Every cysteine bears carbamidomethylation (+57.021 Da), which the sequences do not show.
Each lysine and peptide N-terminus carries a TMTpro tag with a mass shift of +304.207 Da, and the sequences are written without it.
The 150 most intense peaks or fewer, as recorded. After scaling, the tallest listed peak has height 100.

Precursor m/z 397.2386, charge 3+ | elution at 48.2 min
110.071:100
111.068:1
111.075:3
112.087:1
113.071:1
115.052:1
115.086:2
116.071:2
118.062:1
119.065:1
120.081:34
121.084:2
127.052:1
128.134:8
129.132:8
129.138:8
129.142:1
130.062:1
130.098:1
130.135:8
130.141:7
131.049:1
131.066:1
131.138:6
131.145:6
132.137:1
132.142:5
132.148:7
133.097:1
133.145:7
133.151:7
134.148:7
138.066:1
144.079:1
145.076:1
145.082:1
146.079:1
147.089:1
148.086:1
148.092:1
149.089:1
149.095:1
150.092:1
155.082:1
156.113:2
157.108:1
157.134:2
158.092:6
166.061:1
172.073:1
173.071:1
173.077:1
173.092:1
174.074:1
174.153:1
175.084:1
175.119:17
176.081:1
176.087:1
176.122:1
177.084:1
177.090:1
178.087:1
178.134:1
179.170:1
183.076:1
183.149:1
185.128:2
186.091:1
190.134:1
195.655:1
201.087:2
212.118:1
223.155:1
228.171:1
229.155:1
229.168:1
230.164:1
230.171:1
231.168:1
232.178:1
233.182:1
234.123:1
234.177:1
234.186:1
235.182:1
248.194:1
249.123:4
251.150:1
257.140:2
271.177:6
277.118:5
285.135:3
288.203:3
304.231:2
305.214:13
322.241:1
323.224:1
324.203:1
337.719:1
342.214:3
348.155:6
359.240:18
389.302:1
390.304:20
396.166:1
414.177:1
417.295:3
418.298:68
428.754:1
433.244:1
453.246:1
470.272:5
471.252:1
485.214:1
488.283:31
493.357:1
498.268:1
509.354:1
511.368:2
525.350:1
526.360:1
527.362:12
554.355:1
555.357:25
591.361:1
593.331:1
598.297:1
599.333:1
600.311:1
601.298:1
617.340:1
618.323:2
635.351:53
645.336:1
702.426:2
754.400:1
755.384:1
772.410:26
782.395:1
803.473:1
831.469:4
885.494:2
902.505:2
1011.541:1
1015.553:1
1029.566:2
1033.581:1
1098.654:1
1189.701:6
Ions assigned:
ion	m/z
y1 +R	175.119
y2 +L	288.203
y3 +A	359.240
y4 +E	488.283
y5 +F	635.351
y6 +H	772.410
b1 +L	418.298
b2 +H	555.357
b3 +F	702.426
b4 +E	831.469
b5 +A	902.505
y1-H2O	157.108
y1-NH3	158.092
y2-NH3	271.177
y3-NH3	342.214
y4-H2O	470.272
y4-NH3	471.252
y5-H2O	617.340
y5-NH3	618.323
y6-H2O	754.400
y6-NH3	755.384
a1	390.304
a2	527.362
a4	803.473
precursor	1189.701
int. AL-CO	157.134
int. EA-CO	173.092
int. EA-H2O	183.076
int. AL	185.128
int. EA	201.087
int. FE-CO	249.123
int. HF-CO	257.140
int. FE	277.118
int. HF	285.135
int. FEA	348.155
int. HFE-H2O	396.166
int. HFE	414.177
int. HFEA	485.214
immonium H	110.071
immonium R-NH3	112.087
immonium F	120.081
whole tag	305.214
tag reporter	128.134
tag reporter	129.132
tag reporter	129.138
tag reporter	129.142
tag reporter	130.135
tag reporter	130.141
tag reporter	131.138
tag reporter	131.145
tag reporter	132.137
tag reporter	132.142
tag reporter	132.148
tag reporter	133.145
tag reporter	133.151
tag reporter	134.148
immonium H M+1	111.075
immonium F M+1	121.084
y1 M+1	176.122
Likeliest peptide: LHFEALR
Confidence: confident
Precursor mass error: -0.0 ppm; Explained intensity: 91%; Cleavages seen: 6 of 6; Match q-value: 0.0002; From protein: Deoxyguanosine kinase (Dguok, D3ZDE4); Organism: Rattus norvegicus; Observed mass: 1188.694 Da; Stretches of unproven order: none

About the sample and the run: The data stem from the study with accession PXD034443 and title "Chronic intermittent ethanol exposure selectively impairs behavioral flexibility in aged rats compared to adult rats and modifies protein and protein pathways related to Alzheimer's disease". organism=Rattus norvegicus. Sample conditions: material: hippocampus; time: aged (70 weeks old at start); tmt mix: ethanol gavage and water gavage rats; fraction: 9. Digestion enzyme: trypsin. Acquisition instrument: Q Exactive HF.